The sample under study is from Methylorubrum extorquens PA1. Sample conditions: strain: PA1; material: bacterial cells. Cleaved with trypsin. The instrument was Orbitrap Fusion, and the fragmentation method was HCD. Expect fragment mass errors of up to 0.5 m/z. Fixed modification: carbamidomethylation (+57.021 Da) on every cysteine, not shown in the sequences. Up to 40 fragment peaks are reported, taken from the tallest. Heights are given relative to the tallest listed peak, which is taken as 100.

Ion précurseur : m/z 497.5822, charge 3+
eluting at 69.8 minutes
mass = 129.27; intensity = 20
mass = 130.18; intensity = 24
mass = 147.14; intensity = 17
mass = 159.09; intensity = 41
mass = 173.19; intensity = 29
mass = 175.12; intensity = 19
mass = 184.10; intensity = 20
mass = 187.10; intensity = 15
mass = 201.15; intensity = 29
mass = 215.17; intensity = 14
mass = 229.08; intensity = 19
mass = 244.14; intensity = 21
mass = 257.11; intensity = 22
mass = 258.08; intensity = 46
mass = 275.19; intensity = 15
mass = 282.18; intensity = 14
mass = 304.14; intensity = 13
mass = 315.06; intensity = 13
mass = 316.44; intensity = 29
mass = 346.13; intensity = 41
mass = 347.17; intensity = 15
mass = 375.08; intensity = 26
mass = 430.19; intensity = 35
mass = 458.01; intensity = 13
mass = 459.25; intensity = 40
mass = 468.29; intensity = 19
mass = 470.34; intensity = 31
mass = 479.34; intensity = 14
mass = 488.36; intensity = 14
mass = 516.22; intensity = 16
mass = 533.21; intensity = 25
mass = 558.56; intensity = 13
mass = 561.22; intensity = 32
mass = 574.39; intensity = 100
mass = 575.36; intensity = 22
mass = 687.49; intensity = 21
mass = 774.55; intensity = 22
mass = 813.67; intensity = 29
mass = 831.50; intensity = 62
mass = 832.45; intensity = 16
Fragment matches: 130.18 y1-NH3+ | 147.14 y1+ | 159.09 imm. W | 229.08 b2-H2O+ | 257.11 y2-H2O+ | 275.19 y2+ | 304.14 b3+ | 346.13 y3+ | 375.08 b4+ | 459.25 y4+ or b9++ | 533.21 a5+ | 561.22 b5+ | 574.39 y5+ | 575.36 y5+ isotope | 687.49 y6+ | 774.55 y7+ | 831.50 y8+ | 832.45 y8+ isotope
Sequence: MDGAWVGSIDIAQK
Confidence in the match: secure
Error: +0.8 ppm
Matched intensity: 54%
Taxon: Methylorubrum extorquens